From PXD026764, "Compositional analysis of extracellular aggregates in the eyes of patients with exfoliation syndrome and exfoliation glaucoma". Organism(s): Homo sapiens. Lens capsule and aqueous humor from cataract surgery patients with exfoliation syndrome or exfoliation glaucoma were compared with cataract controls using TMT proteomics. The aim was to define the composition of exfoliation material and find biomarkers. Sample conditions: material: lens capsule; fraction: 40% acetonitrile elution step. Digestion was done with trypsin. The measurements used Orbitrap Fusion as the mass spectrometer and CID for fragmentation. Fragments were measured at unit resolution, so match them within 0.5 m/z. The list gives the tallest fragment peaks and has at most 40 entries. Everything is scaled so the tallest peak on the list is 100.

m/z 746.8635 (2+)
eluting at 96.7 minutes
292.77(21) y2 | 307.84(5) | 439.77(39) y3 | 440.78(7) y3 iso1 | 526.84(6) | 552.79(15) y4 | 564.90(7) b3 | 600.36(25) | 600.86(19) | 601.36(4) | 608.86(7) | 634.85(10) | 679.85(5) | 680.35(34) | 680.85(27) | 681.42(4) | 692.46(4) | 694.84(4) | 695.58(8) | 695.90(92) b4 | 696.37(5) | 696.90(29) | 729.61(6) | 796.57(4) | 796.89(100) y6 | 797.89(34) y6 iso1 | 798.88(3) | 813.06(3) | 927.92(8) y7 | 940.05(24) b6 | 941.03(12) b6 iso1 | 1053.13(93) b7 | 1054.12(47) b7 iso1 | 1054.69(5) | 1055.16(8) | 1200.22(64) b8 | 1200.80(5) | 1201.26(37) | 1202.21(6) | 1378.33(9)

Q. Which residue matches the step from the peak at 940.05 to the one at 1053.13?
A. Between the peaks lies a gap of 113.08, matching leucine or isoleucine (L/I), for which the residue mass is 113.08.

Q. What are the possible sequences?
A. (tmt)-FSTMPFLFC(cam)N (confidence 0.98)